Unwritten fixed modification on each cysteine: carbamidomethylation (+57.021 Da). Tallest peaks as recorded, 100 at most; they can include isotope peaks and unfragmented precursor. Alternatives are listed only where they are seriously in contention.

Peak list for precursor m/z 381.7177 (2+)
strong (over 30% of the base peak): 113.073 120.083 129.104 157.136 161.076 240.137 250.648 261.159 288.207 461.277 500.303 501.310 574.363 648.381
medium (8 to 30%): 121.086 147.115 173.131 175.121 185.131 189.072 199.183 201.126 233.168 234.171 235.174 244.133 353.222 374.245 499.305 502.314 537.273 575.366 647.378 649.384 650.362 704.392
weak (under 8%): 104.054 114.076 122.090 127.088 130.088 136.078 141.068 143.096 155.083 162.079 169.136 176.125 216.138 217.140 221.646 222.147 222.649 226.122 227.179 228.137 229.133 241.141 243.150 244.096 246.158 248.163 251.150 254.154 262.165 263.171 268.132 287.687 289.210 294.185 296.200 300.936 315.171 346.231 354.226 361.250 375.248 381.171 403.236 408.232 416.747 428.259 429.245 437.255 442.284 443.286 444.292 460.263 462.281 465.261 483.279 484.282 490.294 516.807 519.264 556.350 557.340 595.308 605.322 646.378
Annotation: [(147.115, "y1 +K"), (261.159, "y2 +N"), (374.245, "y3 +I"), (461.277, "y4 +S"), (574.363, "y5 +L"), (287.687, "y5²⁺"), (189.072, "b2 +GM"), (129.104, "y1-H2O"), (130.088, "y1-NH3"), (243.150, "y2-H2O"), (244.133, "y2-NH3"), (556.350, "y5-H2O"), (557.340, "y5-NH3"), (161.076, "a2"), (315.171, "int(SIN)"), (428.259, "int(LSIN)"), (104.054, "imm(M)"), (162.079, "a2+i"), (262.165, "y2+i"), (263.171, "y2+2i"), (375.248, "y3+i"), (462.281, "y4+i"), (575.366, "y5+i")]
Candidates: {"GMLSINK": "firm, 99%"}
Mods: none
Formula: C32H59N9O10S
Neutral mass: 761.421 Da
Order taken from the database: G1-M2
Probably co-isolated: LLSKVDELTK (3+), giving b2 227.179, y2 248.163, y3 361.250, y4 490.294, y5 605.322, y6 704.392

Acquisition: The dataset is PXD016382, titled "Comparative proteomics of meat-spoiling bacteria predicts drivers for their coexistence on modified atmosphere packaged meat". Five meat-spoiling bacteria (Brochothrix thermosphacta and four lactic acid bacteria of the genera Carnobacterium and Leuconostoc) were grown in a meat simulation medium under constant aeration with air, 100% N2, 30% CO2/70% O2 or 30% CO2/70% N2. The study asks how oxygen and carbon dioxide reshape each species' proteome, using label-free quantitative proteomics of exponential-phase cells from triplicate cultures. Conditions of this sample: material: bacterial cells; medium: meat simulation medium; time: exponential growth phase. The digest was prepared with trypsin. The measurements used Q Exactive HF-X as the mass spectrometer and HCD for fragmentation.